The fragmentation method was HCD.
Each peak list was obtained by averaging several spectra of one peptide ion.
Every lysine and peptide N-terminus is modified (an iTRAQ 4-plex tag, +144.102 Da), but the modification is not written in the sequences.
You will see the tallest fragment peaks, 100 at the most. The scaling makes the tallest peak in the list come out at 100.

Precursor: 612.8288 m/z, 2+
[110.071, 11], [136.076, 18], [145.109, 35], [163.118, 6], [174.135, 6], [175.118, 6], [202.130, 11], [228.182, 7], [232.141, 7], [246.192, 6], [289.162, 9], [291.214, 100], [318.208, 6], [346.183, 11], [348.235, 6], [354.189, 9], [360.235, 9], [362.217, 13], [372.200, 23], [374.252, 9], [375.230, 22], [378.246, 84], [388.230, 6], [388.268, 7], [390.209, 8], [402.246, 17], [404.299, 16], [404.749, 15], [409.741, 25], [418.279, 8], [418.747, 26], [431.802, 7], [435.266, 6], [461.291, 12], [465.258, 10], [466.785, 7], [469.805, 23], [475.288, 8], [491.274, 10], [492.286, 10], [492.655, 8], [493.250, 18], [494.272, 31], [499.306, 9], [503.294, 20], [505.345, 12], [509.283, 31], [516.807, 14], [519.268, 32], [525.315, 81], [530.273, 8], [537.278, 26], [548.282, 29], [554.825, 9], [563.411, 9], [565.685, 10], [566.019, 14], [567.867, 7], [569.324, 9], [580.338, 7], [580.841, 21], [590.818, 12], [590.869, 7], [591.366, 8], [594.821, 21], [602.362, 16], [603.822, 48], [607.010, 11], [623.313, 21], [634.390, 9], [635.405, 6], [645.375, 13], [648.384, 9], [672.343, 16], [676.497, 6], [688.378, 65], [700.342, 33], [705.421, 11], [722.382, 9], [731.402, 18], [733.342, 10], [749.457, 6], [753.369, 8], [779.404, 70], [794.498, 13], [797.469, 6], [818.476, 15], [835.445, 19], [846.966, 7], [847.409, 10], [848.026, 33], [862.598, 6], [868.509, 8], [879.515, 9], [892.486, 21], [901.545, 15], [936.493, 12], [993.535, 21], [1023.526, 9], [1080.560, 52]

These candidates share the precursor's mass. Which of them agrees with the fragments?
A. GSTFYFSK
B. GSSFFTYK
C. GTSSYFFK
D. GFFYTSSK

Candidate A: GSTFYFSK.

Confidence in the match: 99%
Identified fragments:
291.214  y1
378.246  y2
525.315  y3
688.378  y4
603.822  p-H2O(2+)
145.109  cleaved tag
700.342  b5
519.268  b4-H2O
509.283  a4
537.278  b4
372.200  b3-H2O
835.445  y5
136.076  imm(Y)
672.343  a5
362.217  a3
936.493  y6
202.130  b1
847.409  b6
360.235  y2-H2O
289.162  b2
1023.526  y7
390.209  b3
174.135  a1